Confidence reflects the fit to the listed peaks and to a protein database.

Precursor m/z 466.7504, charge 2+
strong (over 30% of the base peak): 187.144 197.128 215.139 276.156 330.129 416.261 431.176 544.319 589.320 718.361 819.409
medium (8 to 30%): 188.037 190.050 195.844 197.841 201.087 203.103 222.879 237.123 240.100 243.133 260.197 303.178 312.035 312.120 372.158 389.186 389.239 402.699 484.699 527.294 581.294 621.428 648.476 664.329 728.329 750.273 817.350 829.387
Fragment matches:
* 187.144 = a2
* 197.128 = b2-H2O
* 201.087 = internal-EA
* 215.139 = b2
* 243.133 = internal-EI
* 276.156 = y2
* 312.120 = internal-EAE-H2O
* 330.129 = internal-EAE
* 389.239 = y3
* 431.176 = internal-TEAE
* 589.320 = y5
* 718.361 = y6
* 819.409 = y7
Potential peptides:
1. LTEAEIEK 0.99
Formula: C40H69N9O16
Error: +0.0 ppm
Explained intensity: 54%
Cleavages seen: 5 of 7
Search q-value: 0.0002
Measured neutral mass: 931.486 Da

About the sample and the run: Taxonomy: Chlorobaculum tepidum TLS. Cleaved with trypsin. The spectra were recorded with HCD fragmentation.